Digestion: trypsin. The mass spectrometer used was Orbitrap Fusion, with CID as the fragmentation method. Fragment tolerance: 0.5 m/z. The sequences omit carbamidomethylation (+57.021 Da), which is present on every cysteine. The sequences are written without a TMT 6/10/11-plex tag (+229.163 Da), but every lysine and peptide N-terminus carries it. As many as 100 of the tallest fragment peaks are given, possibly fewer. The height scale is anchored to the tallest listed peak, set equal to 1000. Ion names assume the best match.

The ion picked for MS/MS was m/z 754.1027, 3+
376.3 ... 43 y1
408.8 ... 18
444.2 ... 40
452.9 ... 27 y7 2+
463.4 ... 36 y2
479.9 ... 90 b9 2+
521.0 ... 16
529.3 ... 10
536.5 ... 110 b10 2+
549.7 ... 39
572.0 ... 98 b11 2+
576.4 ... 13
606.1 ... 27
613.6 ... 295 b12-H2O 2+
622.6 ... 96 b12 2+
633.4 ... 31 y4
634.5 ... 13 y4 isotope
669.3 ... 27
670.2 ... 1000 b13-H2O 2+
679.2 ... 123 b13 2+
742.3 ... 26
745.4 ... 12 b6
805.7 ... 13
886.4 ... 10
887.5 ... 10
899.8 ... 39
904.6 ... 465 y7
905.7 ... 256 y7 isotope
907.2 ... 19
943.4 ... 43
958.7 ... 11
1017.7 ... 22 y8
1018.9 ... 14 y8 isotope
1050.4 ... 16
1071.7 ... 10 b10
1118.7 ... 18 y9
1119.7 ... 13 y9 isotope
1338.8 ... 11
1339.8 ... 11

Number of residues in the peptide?
Number of residues: 20.

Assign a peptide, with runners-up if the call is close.
NTSAAAAAALATLPSSGLSK - confident, 99%

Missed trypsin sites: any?
No missed sites.

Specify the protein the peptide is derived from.
Cell adhesion protein byn-1 (PAPYR_10882, A0ABQ8U7N8), residues 209 to 228.

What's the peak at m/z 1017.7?
Identity of m/z 1017.7: y8 - the last 8 residues (LPSSGLSK), charge 1+.

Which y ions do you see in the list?
y1, y2, y4, y7, y8 and y9.